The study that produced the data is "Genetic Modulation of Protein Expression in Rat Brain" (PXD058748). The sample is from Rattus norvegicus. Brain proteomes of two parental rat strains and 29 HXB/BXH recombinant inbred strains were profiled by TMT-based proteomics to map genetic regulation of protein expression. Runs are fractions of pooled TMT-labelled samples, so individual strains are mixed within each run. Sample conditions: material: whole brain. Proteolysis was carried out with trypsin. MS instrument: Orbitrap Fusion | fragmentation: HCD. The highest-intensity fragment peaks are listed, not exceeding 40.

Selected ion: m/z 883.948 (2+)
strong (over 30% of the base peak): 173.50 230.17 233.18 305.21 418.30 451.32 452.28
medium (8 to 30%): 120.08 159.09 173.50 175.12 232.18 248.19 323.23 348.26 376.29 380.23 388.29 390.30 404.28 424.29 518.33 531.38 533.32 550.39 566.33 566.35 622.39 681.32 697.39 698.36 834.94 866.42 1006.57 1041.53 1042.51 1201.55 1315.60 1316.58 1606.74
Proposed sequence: [TMTpro]-FNC[Carbamidomethyl]GTWMDK[TMTpro]
Confidence: 99%
PTMs: a TMTpro tag on the N-terminus, carbamidomethylation on C3 and a TMTpro tag on K9
Chemical formula: C66[13C]14H121N15[15N]4O21S2
Theoretical neutral mass: 1765.8777 Da
Bonds covered: 6 of 8
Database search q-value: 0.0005
Organism: Rattus norvegicus
Precursor neutral mass: 1765.881 Da
Assigned peaks: 120.08 (immonium F), 159.09 (immonium W), 305.21 (whole tag), 424.29 (a1), 451.32 (y1), 452.28 (b1), 566.33 (b2), 566.35 (y2), 697.39 (y3), 698.36 (a3), 866.42 (b5-H2O), 1041.53 (y6), 1201.55 (b7), 1315.60 (y8), 1316.58 (b8)